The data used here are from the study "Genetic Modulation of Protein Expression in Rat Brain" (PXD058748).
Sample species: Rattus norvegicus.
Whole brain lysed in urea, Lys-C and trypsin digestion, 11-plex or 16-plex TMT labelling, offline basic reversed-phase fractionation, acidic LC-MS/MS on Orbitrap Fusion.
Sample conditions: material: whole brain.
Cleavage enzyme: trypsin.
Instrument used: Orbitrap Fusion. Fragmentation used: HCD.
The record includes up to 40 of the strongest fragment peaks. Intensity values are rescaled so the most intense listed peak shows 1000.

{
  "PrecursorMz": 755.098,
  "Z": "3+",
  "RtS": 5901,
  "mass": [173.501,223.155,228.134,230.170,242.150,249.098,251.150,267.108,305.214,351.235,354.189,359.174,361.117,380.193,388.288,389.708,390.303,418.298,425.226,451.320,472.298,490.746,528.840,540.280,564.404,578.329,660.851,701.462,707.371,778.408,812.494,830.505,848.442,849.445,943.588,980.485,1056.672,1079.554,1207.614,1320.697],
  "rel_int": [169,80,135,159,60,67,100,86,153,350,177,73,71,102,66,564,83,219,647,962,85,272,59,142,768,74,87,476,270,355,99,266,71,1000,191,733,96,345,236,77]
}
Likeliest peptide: [+304.2071]-LC[+57.0215]EAAMVQILEHLK[+304.2071]
Confidence: confident
Molecular formula: C88[13C]14H173N21[15N]4O27S2 | Explained intensity: 77% | Bond coverage: 13 of 13
Peaks accounted for:
m/z 223.155: internal HL-CO
m/z 228.134: internal VQ
m/z 242.150: internal QI
m/z 249.098: internal EH-H2O
m/z 251.150: internal HL
m/z 267.108: internal EH
m/z 305.214: intact tag
m/z 351.235: y3^2+
m/z 359.174: internal MVQ
m/z 361.117: internal C[+57.0215]EA
m/z 380.193: internal LEH
m/z 390.303: a1
m/z 418.298: b1
m/z 451.320: y1
m/z 472.298: y5^2+
m/z 528.840: y6^2+
m/z 564.404: y2
m/z 578.329: b2
m/z 701.462: y3
m/z 707.371: b3
m/z 778.408: b4
m/z 812.494: y4-H2O
m/z 830.505: y4
m/z 849.445: b5
m/z 943.588: y5
m/z 980.485: b6
m/z 1056.672: y6
m/z 1079.554: b7
m/z 1207.614: b8
m/z 1320.697: b9